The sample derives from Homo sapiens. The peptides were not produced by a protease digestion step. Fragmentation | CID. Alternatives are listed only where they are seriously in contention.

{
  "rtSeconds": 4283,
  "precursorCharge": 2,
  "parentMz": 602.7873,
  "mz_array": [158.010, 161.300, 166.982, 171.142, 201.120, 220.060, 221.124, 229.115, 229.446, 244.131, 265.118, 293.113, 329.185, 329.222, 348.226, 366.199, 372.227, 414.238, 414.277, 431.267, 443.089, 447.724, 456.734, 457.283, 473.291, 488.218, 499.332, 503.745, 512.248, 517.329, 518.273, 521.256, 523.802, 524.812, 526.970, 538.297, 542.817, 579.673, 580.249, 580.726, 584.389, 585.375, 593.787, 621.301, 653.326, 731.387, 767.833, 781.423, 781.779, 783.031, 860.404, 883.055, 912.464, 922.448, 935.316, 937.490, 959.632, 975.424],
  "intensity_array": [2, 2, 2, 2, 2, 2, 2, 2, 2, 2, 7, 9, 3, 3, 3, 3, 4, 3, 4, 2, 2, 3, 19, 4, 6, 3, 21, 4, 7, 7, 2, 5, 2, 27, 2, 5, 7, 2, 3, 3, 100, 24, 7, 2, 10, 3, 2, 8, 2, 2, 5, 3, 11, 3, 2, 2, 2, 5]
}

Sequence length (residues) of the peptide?
The peptide is 9 residues long.

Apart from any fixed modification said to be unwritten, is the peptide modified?
The answer is no.

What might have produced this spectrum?
YEMKDRVTY
Certainty: 0.99

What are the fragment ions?
456.734 y7(2+); 912.464 y7; 653.326 y5; 293.113 b2; 781.423 y6; 593.787 precursor-H2O(2+); 512.248 b8(2+); 265.118 a2; 538.297 y4; 521.256 y8(2+); 922.448 b7; 447.724 y7-H2O(2+)